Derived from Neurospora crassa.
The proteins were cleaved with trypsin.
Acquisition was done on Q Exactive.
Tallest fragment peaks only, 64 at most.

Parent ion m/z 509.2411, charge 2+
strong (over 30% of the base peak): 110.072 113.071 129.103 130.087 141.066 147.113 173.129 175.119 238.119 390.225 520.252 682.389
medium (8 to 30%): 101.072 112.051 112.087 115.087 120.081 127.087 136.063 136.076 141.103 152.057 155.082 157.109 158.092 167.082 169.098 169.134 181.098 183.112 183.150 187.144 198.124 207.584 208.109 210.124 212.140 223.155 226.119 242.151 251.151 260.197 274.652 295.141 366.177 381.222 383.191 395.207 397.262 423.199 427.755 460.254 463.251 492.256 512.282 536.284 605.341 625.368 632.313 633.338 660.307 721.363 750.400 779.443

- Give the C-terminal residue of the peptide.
  Residue: lysine (K).

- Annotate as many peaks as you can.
  110.072 → immonium H
129.103 → y(1)-H2O
130.087 → y(1)-NH3
141.066 → b(2)-H3PO4
147.113 → y(1)
226.119 → int(APG)
238.119 → b(3)-H3PO4
260.197 → y(2)
295.141 → b(4)-H3PO4
366.177 → int(LDH)
381.222 → y(7)-H2O^2
383.191 → int(PGLD)
390.225 → y(7)^2
423.199 → int(GLDH)
460.254 → prec-H3PO4^2
512.282 → y(4)
520.252 → int(PGLDH)
625.368 → y(5)
633.338 → int(PGLDHI)
660.307 → b(7)-H3PO4
682.389 → y(6)
779.443 → y(7)

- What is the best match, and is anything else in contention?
  S[Phospho]APGLDHIK
ID confidence: confident, 99%

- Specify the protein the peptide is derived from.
  Zn(2)-C6 fungal-type domain-containing protein (NCU07675, Q7S9M6), residues 75 to 83.

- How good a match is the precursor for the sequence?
  The expected m/z is 509.2419, making the error -1.5 ppm.

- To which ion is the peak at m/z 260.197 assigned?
  Ion: y(2). m/z: 260.197. Corresponds to the last 2 residues (IK), charge 1+.